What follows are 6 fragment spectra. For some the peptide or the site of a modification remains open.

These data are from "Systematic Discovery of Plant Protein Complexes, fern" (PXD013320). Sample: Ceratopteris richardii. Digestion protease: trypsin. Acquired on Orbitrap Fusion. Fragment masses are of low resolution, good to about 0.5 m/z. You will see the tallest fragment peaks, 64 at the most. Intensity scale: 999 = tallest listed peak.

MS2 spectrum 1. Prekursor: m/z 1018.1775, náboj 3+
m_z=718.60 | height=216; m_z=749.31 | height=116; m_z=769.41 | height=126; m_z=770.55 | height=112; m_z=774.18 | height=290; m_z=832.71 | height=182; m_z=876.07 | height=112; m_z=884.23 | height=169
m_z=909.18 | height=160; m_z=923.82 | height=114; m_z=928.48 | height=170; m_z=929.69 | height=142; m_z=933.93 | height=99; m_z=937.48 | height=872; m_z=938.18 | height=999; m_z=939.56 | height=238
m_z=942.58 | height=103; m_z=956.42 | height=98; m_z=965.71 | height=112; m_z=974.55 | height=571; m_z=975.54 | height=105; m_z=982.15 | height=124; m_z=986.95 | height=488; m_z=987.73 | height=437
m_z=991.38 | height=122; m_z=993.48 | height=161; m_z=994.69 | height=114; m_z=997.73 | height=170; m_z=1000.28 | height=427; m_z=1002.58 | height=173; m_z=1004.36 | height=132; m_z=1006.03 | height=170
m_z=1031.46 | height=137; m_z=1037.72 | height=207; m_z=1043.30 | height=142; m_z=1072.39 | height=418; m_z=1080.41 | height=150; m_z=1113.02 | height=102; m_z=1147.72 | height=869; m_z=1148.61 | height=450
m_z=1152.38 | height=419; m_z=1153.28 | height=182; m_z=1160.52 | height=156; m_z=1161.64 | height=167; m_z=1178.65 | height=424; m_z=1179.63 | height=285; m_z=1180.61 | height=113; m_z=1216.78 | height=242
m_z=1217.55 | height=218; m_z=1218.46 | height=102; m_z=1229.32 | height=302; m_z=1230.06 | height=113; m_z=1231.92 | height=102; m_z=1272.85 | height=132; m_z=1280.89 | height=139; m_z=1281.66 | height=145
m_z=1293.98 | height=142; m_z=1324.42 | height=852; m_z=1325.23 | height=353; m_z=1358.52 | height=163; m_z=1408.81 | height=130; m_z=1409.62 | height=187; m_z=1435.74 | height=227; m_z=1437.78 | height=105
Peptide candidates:
  YAGISQEC(cam)GLVPIVEPEVLLDGDHGIDR with an M+1 precursor [near certain, 99%]
Modified residues: carbamidomethylation on C8
Share of listed intensity explained: 34%
Residues the ladder does not order: Y1-I4, G9-L10, P12-I13, V14-E15, P16-L20, G22-R28
Peak identities: 937.48 is y17++ | 1324.42 is y24++ | 986.95 is y18++ | 1178.65 is b11+ | 1152.38 is y21++ | 1072.39 is y20++ | 1179.63 is b11+ 13C | 1216.78 is y22++ | 1435.74 is y13+ | 718.60 is y13++ | 832.71 is y15++ | 884.23 is y8+ | 1160.52 is b11-H2O+ | 1280.89 is y23++ | 769.41 is y7+ | 749.31 is b7+

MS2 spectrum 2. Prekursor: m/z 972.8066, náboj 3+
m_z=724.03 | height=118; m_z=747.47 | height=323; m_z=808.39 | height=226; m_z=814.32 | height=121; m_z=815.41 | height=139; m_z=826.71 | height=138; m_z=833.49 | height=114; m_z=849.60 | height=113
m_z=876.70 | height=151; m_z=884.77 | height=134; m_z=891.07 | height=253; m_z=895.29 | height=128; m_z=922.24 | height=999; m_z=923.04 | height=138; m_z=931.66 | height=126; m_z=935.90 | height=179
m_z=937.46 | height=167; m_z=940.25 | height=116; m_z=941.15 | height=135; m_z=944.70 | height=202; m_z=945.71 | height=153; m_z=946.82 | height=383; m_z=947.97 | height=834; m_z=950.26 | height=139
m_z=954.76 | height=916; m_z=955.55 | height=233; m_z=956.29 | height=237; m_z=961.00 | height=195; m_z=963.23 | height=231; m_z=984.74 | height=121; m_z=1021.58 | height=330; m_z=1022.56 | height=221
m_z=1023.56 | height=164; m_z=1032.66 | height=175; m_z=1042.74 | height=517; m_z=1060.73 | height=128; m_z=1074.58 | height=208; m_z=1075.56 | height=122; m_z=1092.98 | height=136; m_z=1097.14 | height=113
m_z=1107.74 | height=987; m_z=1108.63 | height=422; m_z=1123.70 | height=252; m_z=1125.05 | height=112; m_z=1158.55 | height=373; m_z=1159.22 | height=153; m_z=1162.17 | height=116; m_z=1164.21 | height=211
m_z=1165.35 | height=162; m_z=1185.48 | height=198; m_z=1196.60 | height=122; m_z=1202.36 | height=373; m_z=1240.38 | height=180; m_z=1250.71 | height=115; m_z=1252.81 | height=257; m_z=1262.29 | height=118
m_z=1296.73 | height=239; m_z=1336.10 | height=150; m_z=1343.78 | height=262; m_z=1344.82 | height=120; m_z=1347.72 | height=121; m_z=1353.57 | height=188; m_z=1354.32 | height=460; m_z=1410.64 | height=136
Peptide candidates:
  PLDSTSTMLQPWIVGEEHYETAQGVK [near certain, 99%]
Modified residues: none
Share of listed intensity explained: 27%
Residues the ladder does not order: P1-L2, D3-S4, T7-M8, L9-Q10, P11-I13, G15-E17, E20-G24, V25-K26
Peak identities: 922.24 is y16++ | 1042.74 is y18++ | 1202.36 is y21++ | 1158.55 is y20++ | 1252.81 is y22++ | 1074.58 is b10+ | 1353.57 is y24++ | 1032.66 is y9+ | 1336.10 is b24++ | 815.41 is b8-H2O+ | 1092.98 is b19++ | 895.29 is y8+ | 1075.56 is b10+ 13C | 1347.72 is y12+ | 724.03 is y13++ | 833.49 is b8+

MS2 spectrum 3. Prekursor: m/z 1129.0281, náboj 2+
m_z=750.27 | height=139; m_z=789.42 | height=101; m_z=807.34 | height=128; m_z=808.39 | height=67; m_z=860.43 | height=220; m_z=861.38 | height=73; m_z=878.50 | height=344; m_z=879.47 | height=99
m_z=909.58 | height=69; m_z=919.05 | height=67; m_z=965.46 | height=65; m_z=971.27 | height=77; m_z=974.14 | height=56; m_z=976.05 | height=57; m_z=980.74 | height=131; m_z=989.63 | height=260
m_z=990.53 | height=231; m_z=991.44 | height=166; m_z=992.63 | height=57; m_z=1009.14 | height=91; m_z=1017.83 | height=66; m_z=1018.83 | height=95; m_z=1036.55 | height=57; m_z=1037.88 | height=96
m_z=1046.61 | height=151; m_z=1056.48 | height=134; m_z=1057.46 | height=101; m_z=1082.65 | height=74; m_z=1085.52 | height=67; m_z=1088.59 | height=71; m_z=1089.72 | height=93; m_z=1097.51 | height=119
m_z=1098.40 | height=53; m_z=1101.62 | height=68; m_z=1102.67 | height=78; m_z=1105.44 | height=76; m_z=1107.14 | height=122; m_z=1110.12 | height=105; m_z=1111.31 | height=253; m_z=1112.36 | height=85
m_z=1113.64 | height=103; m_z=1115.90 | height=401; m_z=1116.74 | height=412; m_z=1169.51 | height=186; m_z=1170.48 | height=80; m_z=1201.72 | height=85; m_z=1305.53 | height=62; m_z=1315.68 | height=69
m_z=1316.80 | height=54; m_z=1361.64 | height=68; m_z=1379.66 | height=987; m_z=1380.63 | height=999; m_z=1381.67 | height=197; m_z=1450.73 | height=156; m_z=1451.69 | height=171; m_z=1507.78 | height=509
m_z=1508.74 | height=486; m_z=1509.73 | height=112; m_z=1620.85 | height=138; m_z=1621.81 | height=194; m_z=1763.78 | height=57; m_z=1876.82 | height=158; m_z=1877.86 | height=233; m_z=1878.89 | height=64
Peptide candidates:
  ADYASELGAPIIM(ox)HDYLTGGF [near certain, 99%]
Modified residues: oxidation on M13
Share of listed intensity explained: 58%
Residues the ladder does not order: A1-A4, S5-E6, P10-I11, H14-Y16
Peak identities: 1380.63 is y12+ 13C | 1379.66 is y12+ | 1507.78 is y14+ | 1508.74 is y14+ 13C | 878.50 is b9+ | 989.63 is b18++ | 860.43 is b9-H2O+ | 1169.51 is y10+ | 1451.69 is y13+ 13C | 1876.82 is b17+ | 1450.73 is y13+ | 1046.61 is b20++ | 750.27 is b7+ | 1620.85 is y15+ | 1056.48 is y9+ | 807.34 is b8+ | 1057.46 is y9+ 13C | 789.42 is b8-H2O+ | 879.47 is b9+ 13C | 1201.72 is b12+ | 1170.48 is y10+ 13C | 1088.59 is b11+ | 909.58 is y8+ | 1361.64 is y12-H2O+ | 919.05 is y17++ | 808.39 is b8+ 13C | 1763.78 is b16+

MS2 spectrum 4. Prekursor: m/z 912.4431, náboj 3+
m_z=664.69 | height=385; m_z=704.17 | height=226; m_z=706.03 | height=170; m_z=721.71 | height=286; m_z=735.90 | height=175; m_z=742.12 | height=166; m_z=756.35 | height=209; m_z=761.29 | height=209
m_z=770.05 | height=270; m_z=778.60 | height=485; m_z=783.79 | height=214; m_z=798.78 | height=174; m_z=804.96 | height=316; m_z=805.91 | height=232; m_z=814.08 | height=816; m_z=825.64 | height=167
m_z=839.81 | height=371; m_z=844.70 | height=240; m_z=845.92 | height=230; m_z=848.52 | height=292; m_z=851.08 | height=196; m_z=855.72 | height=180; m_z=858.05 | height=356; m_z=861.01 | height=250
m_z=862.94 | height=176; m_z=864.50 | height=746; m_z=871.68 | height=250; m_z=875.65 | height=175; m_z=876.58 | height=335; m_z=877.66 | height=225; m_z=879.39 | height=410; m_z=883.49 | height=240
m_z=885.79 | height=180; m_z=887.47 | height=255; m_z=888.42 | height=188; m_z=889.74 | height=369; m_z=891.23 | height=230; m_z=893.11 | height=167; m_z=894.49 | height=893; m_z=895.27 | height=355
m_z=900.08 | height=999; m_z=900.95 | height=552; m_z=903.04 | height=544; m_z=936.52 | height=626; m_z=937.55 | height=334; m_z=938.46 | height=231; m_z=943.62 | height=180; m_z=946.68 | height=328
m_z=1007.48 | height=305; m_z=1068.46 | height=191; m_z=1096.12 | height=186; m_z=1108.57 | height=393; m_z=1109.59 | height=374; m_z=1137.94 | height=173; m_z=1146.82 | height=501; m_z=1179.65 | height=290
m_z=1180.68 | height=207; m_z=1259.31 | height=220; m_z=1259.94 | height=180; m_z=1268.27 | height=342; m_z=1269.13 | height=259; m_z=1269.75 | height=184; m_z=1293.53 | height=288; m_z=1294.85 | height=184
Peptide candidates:
  AQNETGEIKGHYLNATAGTTEEMLR with an M+1 precursor [near certain, 99%]
Modified residues: none
Share of listed intensity explained: 38%
Residues the ladder does not order: A1-Q2, N3-E4, G6-I8, K9-Y12, L13-N14, T19-R25
Peak identities: 900.08 is b17++ | 814.08 is b15++ | 864.50 is b16++ | 936.52 is y8+ | 1146.82 is y21++ | 778.60 is b14++ | 879.39 is y7+ | 1108.57 is y10+ | 664.69 is b12++ | 1268.27 is y23++ | 937.55 is y8+ 13C | 946.68 is y17++ | 1007.48 is y9+ | 1179.65 is y11+ | 704.17 is y13++ | 1180.68 is y11+ 13C | 1096.12 is y20++

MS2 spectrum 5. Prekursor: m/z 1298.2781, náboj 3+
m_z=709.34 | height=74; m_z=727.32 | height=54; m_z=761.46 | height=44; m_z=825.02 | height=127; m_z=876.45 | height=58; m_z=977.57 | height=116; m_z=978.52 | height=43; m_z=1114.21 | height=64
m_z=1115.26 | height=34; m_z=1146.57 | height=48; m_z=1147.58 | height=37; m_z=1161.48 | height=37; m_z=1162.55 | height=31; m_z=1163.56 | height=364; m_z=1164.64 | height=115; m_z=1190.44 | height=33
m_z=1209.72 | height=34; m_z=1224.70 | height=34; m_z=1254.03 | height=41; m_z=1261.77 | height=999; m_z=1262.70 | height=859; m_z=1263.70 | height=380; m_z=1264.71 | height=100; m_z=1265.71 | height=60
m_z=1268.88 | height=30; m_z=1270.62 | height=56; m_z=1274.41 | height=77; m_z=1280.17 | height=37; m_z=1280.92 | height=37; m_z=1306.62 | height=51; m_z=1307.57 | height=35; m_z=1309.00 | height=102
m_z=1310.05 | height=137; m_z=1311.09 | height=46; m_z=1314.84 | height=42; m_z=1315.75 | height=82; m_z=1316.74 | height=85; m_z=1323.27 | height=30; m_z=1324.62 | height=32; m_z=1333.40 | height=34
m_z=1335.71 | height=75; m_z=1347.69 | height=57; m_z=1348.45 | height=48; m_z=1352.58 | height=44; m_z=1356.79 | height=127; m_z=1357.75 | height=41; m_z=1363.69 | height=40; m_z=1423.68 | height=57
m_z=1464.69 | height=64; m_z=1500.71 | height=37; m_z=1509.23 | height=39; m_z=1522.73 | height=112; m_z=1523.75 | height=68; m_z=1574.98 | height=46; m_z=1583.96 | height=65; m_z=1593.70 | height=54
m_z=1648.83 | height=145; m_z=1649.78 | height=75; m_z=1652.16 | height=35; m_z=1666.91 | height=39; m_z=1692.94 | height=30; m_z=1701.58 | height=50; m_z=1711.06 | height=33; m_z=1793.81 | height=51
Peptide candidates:
  M(ox)TPQPGVPAEEAGAAVAAESSTGTW(ox)TTVWTDGLTSLDR [toss-up, 40%]
Peak identities: 1163.56 is y10+ | 1648.83 is y14-H2O+ | 1356.79 is b28-H2O++ | 825.02 is y14-H2O++ | 977.57 is y9+ | 1164.64 is y10+ 13C | 1522.73 is b16+ | 709.34 is b7-H2O+ | 1523.75 is b16+ 13C | 1583.96 is y31++ | 1464.69 is y13+ | 1114.21 is b24++ | 876.45 is y8+ | 1423.68 is b15+ | 727.32 is b7+ | 1593.70 is b17+ | 1793.81 is b19+ | 1306.62 is y25++ | 1146.57 is y10-NH3+ | 761.46 is y7+ | 1352.58 is b14+ | 978.52 is y9+ 13C | 1363.69 is y12+ | 1509.23 is b30++ | 1666.91 is y14+ | 1147.58 is y10-NH3+ 13C | 1224.70 is b12+ | 1324.62 is a14+

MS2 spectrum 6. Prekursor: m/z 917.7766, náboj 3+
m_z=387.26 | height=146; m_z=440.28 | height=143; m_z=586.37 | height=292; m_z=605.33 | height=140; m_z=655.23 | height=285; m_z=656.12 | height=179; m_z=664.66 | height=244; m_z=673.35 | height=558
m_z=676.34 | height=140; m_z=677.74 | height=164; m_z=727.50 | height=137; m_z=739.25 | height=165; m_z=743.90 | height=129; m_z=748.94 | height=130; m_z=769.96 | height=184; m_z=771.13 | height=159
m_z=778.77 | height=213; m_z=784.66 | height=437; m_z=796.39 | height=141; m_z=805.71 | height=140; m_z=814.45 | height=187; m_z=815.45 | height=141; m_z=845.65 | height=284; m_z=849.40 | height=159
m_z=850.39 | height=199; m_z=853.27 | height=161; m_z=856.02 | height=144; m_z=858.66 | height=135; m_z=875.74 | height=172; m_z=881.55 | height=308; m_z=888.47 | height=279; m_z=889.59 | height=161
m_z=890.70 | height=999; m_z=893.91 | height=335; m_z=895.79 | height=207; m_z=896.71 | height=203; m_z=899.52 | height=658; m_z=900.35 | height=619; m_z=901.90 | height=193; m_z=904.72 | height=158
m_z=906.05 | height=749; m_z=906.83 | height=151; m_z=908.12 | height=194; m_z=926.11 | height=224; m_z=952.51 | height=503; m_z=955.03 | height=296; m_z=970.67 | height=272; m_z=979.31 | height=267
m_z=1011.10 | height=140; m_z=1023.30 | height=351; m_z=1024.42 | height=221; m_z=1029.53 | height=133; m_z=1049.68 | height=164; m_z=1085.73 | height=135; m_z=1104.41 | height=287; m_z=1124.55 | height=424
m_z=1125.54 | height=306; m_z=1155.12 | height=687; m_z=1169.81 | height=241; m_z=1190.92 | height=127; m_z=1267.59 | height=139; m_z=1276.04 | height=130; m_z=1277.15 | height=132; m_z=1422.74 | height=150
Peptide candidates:
  AQNETGEIKGHYLNATAGTTEEM(ox)LR with an M+1 precursor [likely, 70%]
  AQNETGEIKGHYLN(deam)ATAGTTEEM(ox)LR [long shot, 25%]
The 1 Da shift has two readings: isotope or deamidation.
Peak identities for the leading candidate: 890.70 is y16++ | 952.51 is y8+ | 1124.55 is y10+ | 1023.30 is y9+ | 893.91 is y24+++ | 881.55 is y16-H2O++ | 1125.54 is y10+ 13C | 1104.41 is y20++ | 655.23 is y12++ | 979.31 is b19++ | 1024.42 is y9+ 13C | 778.77 is b14++ | 1422.74 is y13+ | 1011.10 is y18++ | 676.34 is y5-NH3+ | 1029.53 is b20++ | 1276.04 is y23++